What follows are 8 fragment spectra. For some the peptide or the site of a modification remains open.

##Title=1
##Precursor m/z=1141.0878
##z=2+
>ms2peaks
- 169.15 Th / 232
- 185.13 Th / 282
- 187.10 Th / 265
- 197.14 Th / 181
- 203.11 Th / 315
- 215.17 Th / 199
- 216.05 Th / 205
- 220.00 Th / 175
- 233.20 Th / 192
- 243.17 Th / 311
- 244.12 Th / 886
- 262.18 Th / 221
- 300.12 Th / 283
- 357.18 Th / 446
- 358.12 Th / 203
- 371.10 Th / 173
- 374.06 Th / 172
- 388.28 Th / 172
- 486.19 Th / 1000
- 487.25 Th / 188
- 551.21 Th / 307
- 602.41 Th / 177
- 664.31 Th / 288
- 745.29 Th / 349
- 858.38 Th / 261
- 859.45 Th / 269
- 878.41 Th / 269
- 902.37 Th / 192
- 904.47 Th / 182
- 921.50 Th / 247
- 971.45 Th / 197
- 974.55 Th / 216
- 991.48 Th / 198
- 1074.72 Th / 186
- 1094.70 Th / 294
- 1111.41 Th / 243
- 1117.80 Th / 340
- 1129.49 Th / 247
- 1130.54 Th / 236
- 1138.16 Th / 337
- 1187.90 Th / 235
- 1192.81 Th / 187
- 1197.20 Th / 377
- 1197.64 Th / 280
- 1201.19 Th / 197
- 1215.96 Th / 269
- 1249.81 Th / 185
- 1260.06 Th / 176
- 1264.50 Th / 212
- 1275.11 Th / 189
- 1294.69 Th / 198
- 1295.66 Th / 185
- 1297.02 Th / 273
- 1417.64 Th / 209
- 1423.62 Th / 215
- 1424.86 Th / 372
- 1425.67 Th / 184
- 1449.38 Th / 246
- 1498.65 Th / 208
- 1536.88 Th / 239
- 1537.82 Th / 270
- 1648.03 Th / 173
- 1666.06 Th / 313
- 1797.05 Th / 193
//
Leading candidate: (+57.02)-ADLEMQIESLTEELAYLKK
Confidence: 60%
Next best: AD(+57.02)LEMQIESLTEELAYLKK, probability 5%; ADLE(+57.02)MQIESLTEELAYLKK, probability 5%
The site of the modification is ambiguous.
Fragment annotation (top candidate): 388.28 y3, 551.21 y4, 1094.70 y9, 1294.69 y11, 1423.62 y12, 1536.88 y13, 244.12 b2, 357.18 b3, 486.19 b4, 745.29 b6, 858.38 b7, 1417.64 b12, 216.05 a2, 487.25 b4 iso1, 1295.66 y11 iso1, 1537.82 y13 iso1

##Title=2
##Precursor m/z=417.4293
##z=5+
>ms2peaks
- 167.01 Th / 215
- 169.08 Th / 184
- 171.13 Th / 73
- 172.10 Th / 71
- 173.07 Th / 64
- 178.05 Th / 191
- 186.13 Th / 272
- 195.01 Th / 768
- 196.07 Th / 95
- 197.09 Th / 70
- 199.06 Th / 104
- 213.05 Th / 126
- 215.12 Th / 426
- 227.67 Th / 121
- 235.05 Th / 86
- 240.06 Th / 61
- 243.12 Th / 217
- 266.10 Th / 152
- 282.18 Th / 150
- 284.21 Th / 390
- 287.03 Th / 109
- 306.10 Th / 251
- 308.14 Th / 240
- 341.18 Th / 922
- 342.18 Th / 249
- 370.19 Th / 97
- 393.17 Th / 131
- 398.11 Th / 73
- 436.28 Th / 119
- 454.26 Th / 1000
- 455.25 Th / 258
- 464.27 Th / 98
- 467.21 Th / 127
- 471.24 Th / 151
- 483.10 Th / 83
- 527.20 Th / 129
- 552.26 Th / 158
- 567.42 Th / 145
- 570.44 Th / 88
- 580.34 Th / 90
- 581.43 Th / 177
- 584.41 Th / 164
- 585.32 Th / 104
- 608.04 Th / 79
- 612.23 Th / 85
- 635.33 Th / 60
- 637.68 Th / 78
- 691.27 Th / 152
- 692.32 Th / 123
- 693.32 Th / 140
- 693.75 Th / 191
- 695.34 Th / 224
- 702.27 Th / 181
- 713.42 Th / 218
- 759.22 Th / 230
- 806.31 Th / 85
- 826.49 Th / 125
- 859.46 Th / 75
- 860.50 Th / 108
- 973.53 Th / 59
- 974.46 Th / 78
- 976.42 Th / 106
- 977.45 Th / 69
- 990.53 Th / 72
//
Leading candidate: IELK(+57.02)GIDFKEDGNILGHK
Confidence: 50%
Next best: (+57.02)-IELKGIDFKEDGNILGHK, probability 10%
The site of the modification is ambiguous.
Fragment annotation (top candidate): 284.21 y2, 341.18 y3, 171.13 y3++, 454.26 y4, 227.67 y4++, 567.42 y5, 243.12 b2, 826.49 b7, 973.53 b8, 702.27 b12++, 759.22 b13++, 266.10 y2-H2O, 436.28 y4-H2O, 580.34 b5-H2O, 215.12 a2, 455.25 y4 iso1

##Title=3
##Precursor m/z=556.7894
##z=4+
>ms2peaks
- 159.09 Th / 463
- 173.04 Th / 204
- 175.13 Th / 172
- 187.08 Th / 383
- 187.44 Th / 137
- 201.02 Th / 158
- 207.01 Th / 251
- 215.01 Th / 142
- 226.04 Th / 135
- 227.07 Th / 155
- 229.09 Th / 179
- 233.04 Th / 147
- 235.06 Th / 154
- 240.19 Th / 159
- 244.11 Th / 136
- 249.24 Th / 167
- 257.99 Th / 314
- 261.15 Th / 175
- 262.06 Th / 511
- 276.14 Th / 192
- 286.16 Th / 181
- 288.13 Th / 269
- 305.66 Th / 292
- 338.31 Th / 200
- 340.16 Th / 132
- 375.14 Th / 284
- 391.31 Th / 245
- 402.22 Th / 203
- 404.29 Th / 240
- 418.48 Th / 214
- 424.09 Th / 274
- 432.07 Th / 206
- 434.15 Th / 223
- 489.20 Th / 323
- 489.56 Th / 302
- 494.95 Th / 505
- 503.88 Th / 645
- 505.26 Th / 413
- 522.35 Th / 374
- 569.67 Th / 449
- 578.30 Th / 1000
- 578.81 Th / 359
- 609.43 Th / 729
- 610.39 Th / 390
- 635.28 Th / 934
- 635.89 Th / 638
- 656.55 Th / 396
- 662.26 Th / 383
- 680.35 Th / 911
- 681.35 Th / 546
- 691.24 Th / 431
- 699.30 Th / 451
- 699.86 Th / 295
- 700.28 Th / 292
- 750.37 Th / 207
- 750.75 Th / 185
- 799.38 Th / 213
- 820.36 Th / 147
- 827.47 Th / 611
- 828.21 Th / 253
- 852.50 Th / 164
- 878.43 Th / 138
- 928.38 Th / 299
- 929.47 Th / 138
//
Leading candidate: EREQIK(+57.02)SLNNQFASFIDK
Confidence: 60%
Fragment annotation: 262.06 y2, 375.14 y3, 522.35 y4, 609.43 y5, 680.35 y6, 827.47 y7, 286.16 b2, 656.55 b5, 928.38 b7, 578.30 b9++, 635.28 b10++, 424.09 b10+++, 244.11 y2-H2O, 257.99 a2, 699.30 b11++ or y17+++, 610.39 y5 iso1, 929.47 b7 iso1

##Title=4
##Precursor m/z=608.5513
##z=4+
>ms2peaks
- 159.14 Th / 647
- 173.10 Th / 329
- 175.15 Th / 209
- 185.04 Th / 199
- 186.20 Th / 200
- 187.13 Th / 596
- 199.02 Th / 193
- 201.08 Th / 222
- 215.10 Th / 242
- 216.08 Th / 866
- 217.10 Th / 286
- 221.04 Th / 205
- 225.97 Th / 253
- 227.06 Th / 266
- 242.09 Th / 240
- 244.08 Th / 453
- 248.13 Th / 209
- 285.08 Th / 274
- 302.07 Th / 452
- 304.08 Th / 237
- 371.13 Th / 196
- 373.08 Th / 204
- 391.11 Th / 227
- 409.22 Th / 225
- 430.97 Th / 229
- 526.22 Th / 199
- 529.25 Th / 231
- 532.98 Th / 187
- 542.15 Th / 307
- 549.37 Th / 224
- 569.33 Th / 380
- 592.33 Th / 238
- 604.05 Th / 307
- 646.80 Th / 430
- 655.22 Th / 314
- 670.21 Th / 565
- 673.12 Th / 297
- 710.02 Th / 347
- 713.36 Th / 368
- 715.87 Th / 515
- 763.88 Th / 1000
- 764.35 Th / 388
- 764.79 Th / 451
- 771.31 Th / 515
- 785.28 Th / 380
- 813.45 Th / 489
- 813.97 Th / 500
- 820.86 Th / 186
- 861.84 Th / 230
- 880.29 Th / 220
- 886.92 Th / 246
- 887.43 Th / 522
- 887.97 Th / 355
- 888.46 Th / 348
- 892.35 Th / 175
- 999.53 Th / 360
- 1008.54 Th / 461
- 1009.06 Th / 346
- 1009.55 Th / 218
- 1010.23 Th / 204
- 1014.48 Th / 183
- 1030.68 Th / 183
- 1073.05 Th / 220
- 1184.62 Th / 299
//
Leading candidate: TNAENEFVTIKK(+57.02)DVDGAYMTK
Confidence: 55%
Next best: TNAENEFVTIK(+57.02)KDVDGAYMTK, probability 10%; TNAENEFVTIKKD(+57.02)VDGAYMTK, probability 5%
The site of the modification is ambiguous.
Fragment annotation (top candidate): 248.13 y2, 542.15 y4, 670.21 y6, 785.28 y7, 999.53 y9, 1184.62 y10, 713.36 y12++, 763.88 y13++, 813.45 y14++, 886.92 y15++, 1008.54 y17++, 1073.05 y18++, 715.87 y18+++, 216.08 b2, 199.02 b2-NH3, 604.05 prec-H2O++++

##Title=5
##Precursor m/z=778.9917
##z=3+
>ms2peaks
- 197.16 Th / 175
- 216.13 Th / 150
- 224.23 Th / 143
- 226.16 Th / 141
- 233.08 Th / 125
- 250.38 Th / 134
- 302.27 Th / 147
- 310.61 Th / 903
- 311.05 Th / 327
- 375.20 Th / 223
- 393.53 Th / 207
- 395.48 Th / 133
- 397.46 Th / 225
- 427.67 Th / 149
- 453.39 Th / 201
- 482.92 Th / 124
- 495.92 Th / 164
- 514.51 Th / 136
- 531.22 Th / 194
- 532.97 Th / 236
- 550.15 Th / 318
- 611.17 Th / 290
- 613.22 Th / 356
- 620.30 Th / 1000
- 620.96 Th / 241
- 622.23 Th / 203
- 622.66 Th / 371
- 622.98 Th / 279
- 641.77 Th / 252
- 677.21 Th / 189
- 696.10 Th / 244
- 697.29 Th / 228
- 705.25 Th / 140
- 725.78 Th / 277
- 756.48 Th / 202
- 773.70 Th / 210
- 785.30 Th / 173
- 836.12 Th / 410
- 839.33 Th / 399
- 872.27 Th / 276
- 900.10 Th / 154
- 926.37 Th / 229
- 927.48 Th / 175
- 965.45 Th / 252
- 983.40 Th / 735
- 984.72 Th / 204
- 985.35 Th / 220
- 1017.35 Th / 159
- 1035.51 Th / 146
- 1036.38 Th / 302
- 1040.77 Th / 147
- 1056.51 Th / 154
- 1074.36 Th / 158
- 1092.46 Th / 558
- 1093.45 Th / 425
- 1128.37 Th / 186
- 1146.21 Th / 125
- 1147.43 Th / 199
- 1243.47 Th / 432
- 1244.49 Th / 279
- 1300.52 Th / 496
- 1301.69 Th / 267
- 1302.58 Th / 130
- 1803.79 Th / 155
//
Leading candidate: HGSGSGQSSSYGPYGSGSGW(+15.99)SSSR
Confidence: 35%
Fragment annotation: 839.33 y8, 926.37 y9, 983.40 y10, 1243.47 y12, 622.66 y12++, 1300.52 y13, 611.17 b7, 785.30 b9, 872.27 b10, 1035.51 b11, 1092.46 b12, 705.25 b15++, 965.45 y10-H2O, 1128.37 y11-H2O, 613.22 y12-H2O++, 641.77 y13-H2O++, 1017.35 b11-H2O, 1074.36 b12-H2O, 677.21 b14++ or y6-H2O, 985.35 b21-NH3++ or b21-H2O++, 1093.45 b12 iso1, 1244.49 y12 iso1, 1301.69 y13 iso1

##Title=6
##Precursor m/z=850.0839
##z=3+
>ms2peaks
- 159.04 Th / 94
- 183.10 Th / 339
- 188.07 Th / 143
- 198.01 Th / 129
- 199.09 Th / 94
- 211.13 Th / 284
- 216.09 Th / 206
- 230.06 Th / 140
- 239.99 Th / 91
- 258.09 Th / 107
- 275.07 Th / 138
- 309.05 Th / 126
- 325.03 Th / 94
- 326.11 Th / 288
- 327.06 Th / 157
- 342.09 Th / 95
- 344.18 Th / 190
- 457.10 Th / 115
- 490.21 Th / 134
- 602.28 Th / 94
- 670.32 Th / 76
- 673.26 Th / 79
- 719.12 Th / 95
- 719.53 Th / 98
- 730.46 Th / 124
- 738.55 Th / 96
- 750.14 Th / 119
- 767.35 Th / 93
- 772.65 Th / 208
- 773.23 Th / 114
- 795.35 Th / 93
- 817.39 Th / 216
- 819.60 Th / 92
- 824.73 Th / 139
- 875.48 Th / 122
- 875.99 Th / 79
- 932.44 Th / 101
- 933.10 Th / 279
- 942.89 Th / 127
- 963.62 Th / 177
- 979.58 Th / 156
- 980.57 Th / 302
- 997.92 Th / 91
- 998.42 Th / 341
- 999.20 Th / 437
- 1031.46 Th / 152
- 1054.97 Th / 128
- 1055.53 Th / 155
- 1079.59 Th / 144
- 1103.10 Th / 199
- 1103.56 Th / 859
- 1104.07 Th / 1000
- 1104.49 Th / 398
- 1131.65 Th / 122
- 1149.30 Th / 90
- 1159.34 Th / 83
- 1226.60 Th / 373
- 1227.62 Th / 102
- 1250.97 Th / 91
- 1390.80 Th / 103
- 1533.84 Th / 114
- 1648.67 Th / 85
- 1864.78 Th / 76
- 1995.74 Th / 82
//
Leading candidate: NTQPIMNTN(+0.98)GSYFVYSKLN(+0.98)VQK
Confidence: 85%
Next best: NTQPIMNTN(+0.98)GSYFVYSKLNVQ(+0.98)K, probability 10%
The site of the modification is ambiguous.
Fragment annotation (top candidate): 275.07 y2, 602.28 y5, 730.46 y6, 817.39 y7, 980.57 y8, 1079.59 y9, 1226.60 y10, 1533.84 y13, 767.35 y13++, 1648.67 y14, 824.73 y14++, 875.48 y15++, 932.44 y16++, 997.92 y17++, 1054.97 y18++, 1103.10 y19++, 216.09 b2, 344.18 b3, 258.09 y2-NH3, 198.01 b2-H2O, 326.11 b3-H2O, 1055.53 b10-NH3, 188.07 a2, 1227.62 y10 iso1

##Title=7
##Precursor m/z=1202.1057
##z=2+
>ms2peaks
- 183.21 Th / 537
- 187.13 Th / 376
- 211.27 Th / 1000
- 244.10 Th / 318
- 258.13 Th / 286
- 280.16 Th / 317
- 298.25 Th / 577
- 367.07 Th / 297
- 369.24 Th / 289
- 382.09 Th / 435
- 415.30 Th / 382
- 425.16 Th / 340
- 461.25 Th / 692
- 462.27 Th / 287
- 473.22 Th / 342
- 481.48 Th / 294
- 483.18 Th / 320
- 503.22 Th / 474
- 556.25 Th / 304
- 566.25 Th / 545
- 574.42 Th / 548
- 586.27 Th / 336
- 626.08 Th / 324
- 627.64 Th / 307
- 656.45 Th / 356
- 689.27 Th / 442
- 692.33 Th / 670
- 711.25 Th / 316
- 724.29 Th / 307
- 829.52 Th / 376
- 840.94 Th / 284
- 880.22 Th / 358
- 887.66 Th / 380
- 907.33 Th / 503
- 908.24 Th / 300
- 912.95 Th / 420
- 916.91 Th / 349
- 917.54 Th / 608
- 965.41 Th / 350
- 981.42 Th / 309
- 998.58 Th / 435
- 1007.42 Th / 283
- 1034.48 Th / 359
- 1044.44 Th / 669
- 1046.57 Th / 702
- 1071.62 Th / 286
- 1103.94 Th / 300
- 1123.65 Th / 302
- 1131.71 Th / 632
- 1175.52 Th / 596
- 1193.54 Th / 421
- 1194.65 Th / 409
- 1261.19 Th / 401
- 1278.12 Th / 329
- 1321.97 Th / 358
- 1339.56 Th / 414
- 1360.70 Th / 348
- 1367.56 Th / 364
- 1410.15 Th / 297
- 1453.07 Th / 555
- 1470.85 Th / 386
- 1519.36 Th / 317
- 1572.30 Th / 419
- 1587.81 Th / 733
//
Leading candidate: (+26.02)-LASYLDKVQALEEANNDLENK
Confidence: 85%
Fragment annotation: 503.22 y4, 917.54 y8, 1046.57 y9, 1175.52 y10, 211.27 b2, 298.25 b3, 461.25 b4, 574.42 b5, 689.27 b6, 1044.44 b9, 1007.42 b18++, 280.16 b3-H2O, 183.21 a2, 1193.54 prec-H2O++, 462.27 b4 iso1

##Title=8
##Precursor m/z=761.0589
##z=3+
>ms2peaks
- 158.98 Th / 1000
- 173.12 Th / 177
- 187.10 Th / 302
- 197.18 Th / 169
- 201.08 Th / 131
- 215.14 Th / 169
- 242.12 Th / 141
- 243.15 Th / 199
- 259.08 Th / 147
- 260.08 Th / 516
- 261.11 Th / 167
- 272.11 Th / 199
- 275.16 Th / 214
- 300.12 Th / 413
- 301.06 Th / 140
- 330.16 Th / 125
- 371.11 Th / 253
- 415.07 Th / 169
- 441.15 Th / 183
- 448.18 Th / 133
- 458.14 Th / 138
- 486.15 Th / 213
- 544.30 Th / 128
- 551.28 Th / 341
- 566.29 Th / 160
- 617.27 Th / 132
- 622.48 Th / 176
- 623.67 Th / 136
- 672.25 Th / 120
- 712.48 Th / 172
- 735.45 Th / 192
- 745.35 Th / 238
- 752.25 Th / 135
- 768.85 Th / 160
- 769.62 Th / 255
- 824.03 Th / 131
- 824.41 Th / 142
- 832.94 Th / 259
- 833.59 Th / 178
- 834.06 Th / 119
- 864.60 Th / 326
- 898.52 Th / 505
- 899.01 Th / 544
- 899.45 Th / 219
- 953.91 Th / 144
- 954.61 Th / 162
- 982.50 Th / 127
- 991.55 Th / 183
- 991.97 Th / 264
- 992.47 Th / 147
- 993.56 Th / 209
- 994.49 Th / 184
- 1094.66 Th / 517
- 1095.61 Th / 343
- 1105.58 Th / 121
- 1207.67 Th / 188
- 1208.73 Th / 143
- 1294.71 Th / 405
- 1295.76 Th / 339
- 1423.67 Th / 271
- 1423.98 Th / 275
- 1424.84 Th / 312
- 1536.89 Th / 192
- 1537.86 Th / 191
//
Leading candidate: ADLE(+57.02)MQIESLTEELAYLKK
Confidence: 90%
Fragment annotation: 275.16 y2, 551.28 y4, 622.48 y5, 735.45 y6, 864.60 y7, 993.56 y8, 1094.66 y9, 1207.67 y10, 1294.71 y11, 1423.67 y12, 712.48 y12++, 1536.89 y13, 768.85 y13++, 832.94 y14++, 898.52 y15++, 991.97 y16++, 1105.58 y18++, 187.10 b2, 300.12 b3, 486.15 b4, 617.27 b5, 745.35 b6, 824.03 y14-H2O++, 982.50 y16-H2O++, 158.98 a2, 272.11 a3, 1095.61 y9 iso1, 1208.73 y10 iso1, 1295.76 y11 iso1, 1537.86 y13 iso1

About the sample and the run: Source species: Arabidopsis thaliana. The study examines how TTL3 and related TTL family members in Arabidopsis control lateral root formation, brassinosteroid response and cell wall properties. For proteomics, TTL3-GFP complexes were immunoprecipitated from seedlings and compared with free GFP controls to identify interacting proteins. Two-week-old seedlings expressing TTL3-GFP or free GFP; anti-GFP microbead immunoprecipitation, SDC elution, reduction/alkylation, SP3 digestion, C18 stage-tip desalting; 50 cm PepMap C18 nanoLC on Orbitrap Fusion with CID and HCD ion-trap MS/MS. For digestion, trypsin was used. Spectrometer: Orbitrap Fusion. Expect fragment mass errors of up to 0.5 m/z.